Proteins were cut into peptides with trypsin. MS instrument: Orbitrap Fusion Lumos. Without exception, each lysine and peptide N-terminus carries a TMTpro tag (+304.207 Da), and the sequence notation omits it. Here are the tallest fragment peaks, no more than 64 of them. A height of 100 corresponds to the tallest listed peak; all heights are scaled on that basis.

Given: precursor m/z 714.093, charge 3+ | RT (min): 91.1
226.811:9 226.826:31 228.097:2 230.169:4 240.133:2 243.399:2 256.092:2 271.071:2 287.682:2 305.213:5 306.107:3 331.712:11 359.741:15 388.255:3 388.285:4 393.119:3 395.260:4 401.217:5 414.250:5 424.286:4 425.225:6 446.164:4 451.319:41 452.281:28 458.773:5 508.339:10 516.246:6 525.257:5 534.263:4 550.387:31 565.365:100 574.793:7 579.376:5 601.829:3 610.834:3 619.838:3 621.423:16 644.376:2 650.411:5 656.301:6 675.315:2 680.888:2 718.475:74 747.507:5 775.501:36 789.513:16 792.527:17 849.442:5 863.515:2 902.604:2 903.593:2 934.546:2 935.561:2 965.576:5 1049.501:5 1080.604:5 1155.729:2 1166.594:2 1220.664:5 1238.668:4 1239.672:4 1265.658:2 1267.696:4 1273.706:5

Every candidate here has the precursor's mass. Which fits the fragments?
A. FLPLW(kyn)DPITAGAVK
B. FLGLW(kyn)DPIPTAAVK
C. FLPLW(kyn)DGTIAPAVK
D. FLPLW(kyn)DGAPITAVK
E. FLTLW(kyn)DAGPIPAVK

C - FLPLW(kyn)DGTIAPAVK.

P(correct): 0.90
Peak assignments: 451.319 y1; 550.387 y2; 621.423 y3; 718.475 y4; 359.741 y4^2; 789.513 y5; 395.260 y5^2; 902.604 y6; 452.281 b1; 565.365 b2; 775.501 b4; 965.576 b5; 1080.604 b6; 1238.668 b8; 1220.664 b8-18; 424.286 a1; 747.507 a4; 240.133 int APA; 306.107 int W(kyn)D; 401.217 int PLW(kyn); 516.246 int PLW(kyn)D; 305.213 intact tag; 1239.672 b8+i